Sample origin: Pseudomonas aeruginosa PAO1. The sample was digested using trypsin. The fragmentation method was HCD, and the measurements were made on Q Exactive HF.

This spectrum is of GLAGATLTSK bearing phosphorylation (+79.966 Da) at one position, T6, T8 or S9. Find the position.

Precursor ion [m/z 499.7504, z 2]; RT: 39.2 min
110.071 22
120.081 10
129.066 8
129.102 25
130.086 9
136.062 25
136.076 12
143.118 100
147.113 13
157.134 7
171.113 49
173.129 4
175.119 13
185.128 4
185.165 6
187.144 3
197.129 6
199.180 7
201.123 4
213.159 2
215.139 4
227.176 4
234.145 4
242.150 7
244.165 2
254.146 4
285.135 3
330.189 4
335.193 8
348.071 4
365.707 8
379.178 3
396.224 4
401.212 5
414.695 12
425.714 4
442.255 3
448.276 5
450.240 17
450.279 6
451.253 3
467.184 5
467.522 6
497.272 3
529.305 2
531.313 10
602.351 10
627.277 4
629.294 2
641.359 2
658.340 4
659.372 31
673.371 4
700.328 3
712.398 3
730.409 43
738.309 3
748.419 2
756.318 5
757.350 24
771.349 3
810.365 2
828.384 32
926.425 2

The modification is assigned to T6: GLAGAT[Phospho]LTSK. The fragment evidence, y3 at 335.193 and y4 at 448.276, agrees with T6 but not with T8. Looking at y2 at 234.145, y3 at 335.193 and y4 at 448.276, the match is with T6, not with S9.

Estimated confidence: very high
Assignments:
mz,ion
143.118,a2
171.113,b2
730.409,y8-H3PO4
828.384,y8
659.372,y7-H3PO4
129.102,y1-H2O
757.350,y7
147.113,y1
414.695,y8²⁺
531.313,y5-H3PO4
602.351,y6-H3PO4
130.086,y1-NH3
335.193,y3
129.066,int. AG
365.707,y8-H3PO4²⁺
242.150,b3
157.134,int. LA-CO
197.129,int. LT-H2O
448.276,y4
185.128,int. LA
234.145,y2
330.189,y7-H3PO4²⁺
215.139,int. LT
187.144,int. LT-CO
700.328,y6
379.178,y7²⁺
629.294,y5